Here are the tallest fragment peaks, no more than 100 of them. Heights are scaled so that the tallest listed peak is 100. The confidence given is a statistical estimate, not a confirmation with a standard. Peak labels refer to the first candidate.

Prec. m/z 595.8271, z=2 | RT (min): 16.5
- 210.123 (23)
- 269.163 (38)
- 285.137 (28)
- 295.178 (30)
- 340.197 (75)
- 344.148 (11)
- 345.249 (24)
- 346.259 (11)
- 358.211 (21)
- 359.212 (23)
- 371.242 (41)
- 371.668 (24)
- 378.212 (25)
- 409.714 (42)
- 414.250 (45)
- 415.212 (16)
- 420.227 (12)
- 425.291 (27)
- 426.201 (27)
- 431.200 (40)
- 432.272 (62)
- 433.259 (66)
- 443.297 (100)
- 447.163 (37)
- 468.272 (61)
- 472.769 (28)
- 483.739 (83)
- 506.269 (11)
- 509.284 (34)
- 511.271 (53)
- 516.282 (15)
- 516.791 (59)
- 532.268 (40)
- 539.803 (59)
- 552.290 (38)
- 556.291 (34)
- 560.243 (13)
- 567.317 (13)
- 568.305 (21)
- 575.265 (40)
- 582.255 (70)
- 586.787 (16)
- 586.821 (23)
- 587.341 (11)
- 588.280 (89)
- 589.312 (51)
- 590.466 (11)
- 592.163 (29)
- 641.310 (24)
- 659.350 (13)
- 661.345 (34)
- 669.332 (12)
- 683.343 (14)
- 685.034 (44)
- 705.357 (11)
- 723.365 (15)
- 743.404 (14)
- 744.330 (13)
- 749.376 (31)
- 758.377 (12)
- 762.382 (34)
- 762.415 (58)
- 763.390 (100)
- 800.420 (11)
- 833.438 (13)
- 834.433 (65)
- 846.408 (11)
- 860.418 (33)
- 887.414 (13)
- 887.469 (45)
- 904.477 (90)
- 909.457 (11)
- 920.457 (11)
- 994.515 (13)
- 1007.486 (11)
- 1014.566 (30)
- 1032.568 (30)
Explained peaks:
345.25  y3 +VVK
589.31  y5 +DE
833.44  y7 +LM
904.48  y8 +A
1032.57  y9 +K
516.79  y9++
567.32  y10++ +T
358.21  b4
846.41  b8
887.47  y8-NH3
1014.57  y9-H2O
269.16  b3-H2O
340.20  b4-H2O
586.82  p-H2O++
Possible peptides:
* GTKALMDEVVK 99%
Error: +1.7 ppm
Matched intensity: 20%
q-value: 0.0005

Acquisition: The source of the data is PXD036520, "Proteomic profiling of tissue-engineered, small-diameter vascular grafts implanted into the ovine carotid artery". The sample derives from Ovis aries. The sample was digested using trypsin. Acquisition instrument: timsTOF Pro.